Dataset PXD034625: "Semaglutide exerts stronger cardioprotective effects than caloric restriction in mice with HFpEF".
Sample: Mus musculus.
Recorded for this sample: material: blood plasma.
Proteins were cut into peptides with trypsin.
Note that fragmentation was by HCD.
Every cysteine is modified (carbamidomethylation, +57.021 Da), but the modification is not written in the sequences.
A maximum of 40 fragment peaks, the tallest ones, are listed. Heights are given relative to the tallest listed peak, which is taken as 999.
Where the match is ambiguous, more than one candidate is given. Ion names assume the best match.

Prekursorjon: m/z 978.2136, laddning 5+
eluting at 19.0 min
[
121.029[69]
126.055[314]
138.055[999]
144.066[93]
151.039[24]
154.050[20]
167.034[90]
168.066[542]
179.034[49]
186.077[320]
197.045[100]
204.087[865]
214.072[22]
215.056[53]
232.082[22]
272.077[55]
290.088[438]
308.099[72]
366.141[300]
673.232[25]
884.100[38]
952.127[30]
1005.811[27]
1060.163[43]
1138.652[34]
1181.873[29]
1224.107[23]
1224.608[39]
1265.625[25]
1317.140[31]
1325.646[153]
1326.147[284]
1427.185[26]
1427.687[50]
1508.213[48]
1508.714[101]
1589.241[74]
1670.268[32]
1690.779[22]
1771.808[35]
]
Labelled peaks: no assignments
Rank 1: unassigned